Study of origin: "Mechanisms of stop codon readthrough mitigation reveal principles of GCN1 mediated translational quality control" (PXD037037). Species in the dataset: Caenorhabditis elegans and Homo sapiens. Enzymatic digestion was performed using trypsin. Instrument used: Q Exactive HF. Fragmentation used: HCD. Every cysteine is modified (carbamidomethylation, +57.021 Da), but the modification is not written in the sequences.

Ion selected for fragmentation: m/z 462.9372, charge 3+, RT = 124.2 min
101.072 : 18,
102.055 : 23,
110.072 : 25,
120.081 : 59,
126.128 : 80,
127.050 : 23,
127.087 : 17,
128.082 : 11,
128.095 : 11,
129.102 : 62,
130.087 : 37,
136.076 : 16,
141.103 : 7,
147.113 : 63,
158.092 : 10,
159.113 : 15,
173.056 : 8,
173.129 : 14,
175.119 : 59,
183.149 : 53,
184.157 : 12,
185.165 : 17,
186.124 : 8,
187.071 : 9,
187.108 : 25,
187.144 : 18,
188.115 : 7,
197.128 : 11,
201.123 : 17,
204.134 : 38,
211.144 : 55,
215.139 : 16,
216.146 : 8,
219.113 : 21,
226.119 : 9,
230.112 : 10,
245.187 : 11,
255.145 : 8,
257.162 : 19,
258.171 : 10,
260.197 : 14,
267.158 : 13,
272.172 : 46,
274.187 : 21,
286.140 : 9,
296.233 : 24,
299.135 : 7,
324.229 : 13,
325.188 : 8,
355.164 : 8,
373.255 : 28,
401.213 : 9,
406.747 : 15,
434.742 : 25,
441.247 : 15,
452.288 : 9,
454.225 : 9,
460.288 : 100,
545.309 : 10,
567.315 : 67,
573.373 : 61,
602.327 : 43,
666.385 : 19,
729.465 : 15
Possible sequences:
1. ITQSVEGVLSVVR (confidence 0.99)
Modified residues: none
Calculated monoisotopic mass: 1385.7878 Da
Mass error: +1.4 ppm
Intensity explained: 27%
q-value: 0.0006
Protein match: Protein sleepless (C15H9.9, Q18032)
Position in protein: 67-79
Neutral mass: 1385.790 Da
Interpreted peaks:
y4: 460.288
y5: 573.373
y1: 175.119
y3: 373.255
E immonium: 102.055
y2: 274.187
y2-NH3: 257.162
Q immonium: 101.072
a2: 187.144
b2: 215.139
y7: 729.465
b2-H2O: 197.128
y1-NH3: 158.092
internal VEG: 286.140
b3-H2O: 325.188